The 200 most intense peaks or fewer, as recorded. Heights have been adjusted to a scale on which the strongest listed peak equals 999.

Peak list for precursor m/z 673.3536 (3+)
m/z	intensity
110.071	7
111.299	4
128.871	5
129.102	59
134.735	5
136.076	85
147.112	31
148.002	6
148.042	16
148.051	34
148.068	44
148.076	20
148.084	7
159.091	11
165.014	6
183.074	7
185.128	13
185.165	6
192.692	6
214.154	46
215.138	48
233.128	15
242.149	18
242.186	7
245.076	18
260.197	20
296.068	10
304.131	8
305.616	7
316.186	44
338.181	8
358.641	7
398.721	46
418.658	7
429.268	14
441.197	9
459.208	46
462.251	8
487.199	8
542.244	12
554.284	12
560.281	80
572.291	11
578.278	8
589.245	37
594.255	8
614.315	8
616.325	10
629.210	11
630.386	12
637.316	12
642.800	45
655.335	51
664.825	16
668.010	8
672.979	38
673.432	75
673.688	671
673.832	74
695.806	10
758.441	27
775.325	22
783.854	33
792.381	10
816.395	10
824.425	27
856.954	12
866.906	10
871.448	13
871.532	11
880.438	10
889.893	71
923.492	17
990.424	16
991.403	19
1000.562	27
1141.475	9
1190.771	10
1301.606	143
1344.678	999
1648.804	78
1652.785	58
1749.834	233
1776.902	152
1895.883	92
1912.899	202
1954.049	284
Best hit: [Carbamidomethyl]-ALKDEEKM[Oxidation]ELQEIQLK
Estimated probability: 0.35
Other possibilities: -
Interpreted peaks: 129.102 [y_1-18] | 147.112 [y_1] | 214.154 [a_2] | 242.149 [b_2] | 242.186 [y_2-18] | 260.197 [y_2] | 614.315 [b_5] | 630.386 [y_5] | 758.441 [y_6] | 816.395 [y_13-17(2+)] | 871.448 [b_7] | 871.532 [y_7] | 880.438 [y_14-17(2+)] | 1000.562 [y_8] | 1648.804 [y_13] | 1776.902 [y_14]

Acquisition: Organism of origin: Mus musculus. Experimental condition: material: CD4+ effector T cells; extract: Strep-Tactin affinity purification of PD-1 complexes. Proteins were digested with trypsin. Instrument: Orbitrap Fusion Lumos. Where isotope peaks gave a fragment's charge, it was converted to its singly charged m/z.